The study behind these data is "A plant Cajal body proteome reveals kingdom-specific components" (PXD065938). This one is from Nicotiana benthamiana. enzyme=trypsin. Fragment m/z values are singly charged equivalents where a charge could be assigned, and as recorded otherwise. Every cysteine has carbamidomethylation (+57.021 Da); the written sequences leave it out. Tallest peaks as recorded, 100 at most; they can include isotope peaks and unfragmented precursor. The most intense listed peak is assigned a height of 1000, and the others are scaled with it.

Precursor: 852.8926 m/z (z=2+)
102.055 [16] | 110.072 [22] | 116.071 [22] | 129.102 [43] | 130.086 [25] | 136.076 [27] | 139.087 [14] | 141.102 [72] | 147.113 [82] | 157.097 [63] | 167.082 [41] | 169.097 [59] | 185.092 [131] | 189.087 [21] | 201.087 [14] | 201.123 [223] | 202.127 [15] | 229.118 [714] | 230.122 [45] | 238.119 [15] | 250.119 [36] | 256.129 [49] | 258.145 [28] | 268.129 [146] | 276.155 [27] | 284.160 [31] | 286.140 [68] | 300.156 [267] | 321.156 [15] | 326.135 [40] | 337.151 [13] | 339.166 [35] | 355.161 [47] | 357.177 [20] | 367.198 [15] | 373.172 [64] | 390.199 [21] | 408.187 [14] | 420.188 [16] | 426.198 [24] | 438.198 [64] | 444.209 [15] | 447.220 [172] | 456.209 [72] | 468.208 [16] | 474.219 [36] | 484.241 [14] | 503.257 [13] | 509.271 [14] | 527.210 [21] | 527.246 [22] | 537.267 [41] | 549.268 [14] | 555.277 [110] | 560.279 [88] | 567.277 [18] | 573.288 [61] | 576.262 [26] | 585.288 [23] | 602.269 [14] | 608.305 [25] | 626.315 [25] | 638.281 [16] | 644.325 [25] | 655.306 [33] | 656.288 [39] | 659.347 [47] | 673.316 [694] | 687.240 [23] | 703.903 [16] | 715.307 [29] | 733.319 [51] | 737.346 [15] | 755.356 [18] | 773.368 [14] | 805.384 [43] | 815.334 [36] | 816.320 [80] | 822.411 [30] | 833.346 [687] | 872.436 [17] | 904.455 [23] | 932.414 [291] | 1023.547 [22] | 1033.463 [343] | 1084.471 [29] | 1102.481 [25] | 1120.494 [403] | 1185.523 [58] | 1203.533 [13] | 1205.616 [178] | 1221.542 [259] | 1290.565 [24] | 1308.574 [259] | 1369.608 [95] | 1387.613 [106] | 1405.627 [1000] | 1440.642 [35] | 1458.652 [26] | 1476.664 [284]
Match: VEAPSTSTVCPEGNEK, 99%
Modified residues: only the fixed ones; Molecular formula: C69H113N19O29S; Precursor error: +2.0 ppm; Cleavages seen: 14 of 15; Precursor neutral mass: 1703.771 Da; Order taken from the database: V1-E2
Peaks accounted for: 147.11 [y1 +K]; 276.16 [y2 +E]; 390.20 [y3 +N]; 447.22 [y4 +G]; 576.26 [y5 +E]; 673.32 [y6 +P]; 833.35 [y7 +C]; 932.41 [y8 +V]; 1033.46 [y9 +T]; 1120.49 [y10 +S]; 1221.54 [y11 +T]; 1308.57 [y12 +S]; 1405.63 [y13 +P]; 1476.66 [y14 +A]; 229.12 [b2 +VE]; 300.16 [b3 +A]; 484.24 [b5 +PS]; 585.29 [b6 +T]; 773.37 [b8 +ST]; 872.44 [b9 +V]; 129.10 [y1-H2O]; 130.09 [y1-NH3]; 258.15 [y2-H2O]; 373.17 [y3-NH3]; 655.31 [y6-H2O]; 656.29 [y6-NH3]; 815.33 [y7-H2O]; 816.32 [y7-NH3]; 1102.48 [y10-H2O]; 1203.53 [y11-H2O]; 602.27 [y11-H2O²⁺]; 1290.57 [y12-H2O]; 1387.61 [y13-H2O]; 1458.65 [y14-H2O]; 567.28 [b6-H2O]; 755.36 [b8-H2O]; 201.12 [a2]; 141.10 [int. AP-CO]; 157.10 [int. PS-CO]; 167.08 [int. PS-H2O]; 169.10 [int. AP]; 185.09 [int. PS]; 189.09 [int. ST]; 201.09 [int. EA]; 238.12 [int. APS-H2O]; 256.13 [int. APS]; 268.13 [int. PST-H2O]; 286.14 [int. PST]; 357.18 [int. APST]; 474.22 [int. PSTST]; 527.21 [int. PEGNE]; 573.29 [int. PSTSTV]; 102.06 [immonium E]; 202.13 [a2 isotope]; 230.12 [b2 isotope]